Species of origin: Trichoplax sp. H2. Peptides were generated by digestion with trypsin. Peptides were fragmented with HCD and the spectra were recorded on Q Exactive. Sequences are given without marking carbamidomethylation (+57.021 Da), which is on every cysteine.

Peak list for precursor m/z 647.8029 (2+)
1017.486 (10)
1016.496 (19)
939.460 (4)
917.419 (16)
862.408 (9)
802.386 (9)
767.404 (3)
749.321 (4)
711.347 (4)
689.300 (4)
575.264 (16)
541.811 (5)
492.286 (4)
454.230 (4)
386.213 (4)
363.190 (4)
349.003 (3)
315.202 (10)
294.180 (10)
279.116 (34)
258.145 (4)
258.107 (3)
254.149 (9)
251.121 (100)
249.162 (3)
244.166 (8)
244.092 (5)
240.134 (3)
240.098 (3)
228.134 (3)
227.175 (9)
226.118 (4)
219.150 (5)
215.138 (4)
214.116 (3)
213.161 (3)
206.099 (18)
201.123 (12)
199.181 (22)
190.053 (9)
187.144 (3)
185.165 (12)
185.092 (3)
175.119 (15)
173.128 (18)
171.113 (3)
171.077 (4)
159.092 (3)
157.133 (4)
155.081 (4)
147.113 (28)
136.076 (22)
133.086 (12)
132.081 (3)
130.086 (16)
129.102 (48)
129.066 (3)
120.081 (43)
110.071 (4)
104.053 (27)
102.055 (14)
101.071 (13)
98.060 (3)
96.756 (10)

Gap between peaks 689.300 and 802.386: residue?
The difference is 113.086, which corresponds to leucine or isoleucine (L/I), residue mass 113.084.

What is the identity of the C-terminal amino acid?
Residue: lysine (K).

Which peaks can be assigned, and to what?
251.12 [a2]; 129.10 [y1-H2O]; 120.08 [immonium F]; 279.12 [b2]; 147.11 [y1]; 104.05 [immonium M]; 1016.50 [y9]; 575.26 [y5]; 917.42 [y8]; 130.09 [y1-NH3]; 102.06 [immonium E]; 802.39 [y7]; 363.19 [y3]; 689.30 [y6]; 258.15 [y2-H2O]; 228.13 [internal LN]

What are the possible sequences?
{"MFVDLNPDSEK": "99%"}

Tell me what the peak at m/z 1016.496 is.
The ion observed at m/z 1016.496 is y9. It represents the last 9 residues (VDLNPDSEK), charge 1+.

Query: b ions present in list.
b2.

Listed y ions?
y1, y3, y5, y6, y7, y8 and y9.

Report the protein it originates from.
Guanine nucleotide-binding protein subunit alpha (TRIADDRAFT_64258, B3S7R3, Trichoplax adhaerens), residues 306 to 316.